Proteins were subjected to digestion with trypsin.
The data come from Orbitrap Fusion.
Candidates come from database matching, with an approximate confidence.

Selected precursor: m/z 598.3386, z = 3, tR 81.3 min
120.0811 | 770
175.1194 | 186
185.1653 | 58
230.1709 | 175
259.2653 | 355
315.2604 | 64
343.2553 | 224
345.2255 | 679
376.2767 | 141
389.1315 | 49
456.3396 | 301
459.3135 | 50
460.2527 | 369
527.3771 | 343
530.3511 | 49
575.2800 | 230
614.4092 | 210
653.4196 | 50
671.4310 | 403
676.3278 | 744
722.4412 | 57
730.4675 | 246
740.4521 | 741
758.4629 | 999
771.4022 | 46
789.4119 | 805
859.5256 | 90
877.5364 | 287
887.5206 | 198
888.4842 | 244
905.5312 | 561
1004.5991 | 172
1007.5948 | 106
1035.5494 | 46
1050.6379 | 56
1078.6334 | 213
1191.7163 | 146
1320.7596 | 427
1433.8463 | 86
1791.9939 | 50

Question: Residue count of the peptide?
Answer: Peptide length = 15 residues.

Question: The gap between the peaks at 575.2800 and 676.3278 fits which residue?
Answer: The gap equals 101.0478 and corresponds to threonine (T), which has a residue mass of 101.0477.

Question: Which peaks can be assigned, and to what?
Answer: 758.4629 is b6, 789.4119 is y7, 120.0811 is Imm-F, 676.3278 is y6, 740.4521 is b6-H2O, 345.2255 is y3, 905.5312 is b7, 671.4310 is b5, 460.2527 is y4, 527.3771 is b3, 456.3396 is b2, 877.5364 is a7, 730.4675 is a6, 888.4842 is y8, 575.2800 is y5, 343.2553 is b1, 614.4092 is b4, 887.5206 is b7-H2O, 175.1194 is y1, 230.1709 is tag ion, 1004.5991 is b8, 315.2604 is a1, 653.4196 is b5-H2O, 389.1315 is internal TDDG, 1035.5494 is y9, 771.4022 is y7-H2O

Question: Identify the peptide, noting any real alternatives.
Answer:
* [+229.1629]-LIASGSFVITDDGIR | 0.99

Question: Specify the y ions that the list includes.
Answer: y1, y3, y4, y5, y6, y7, y8 and y9.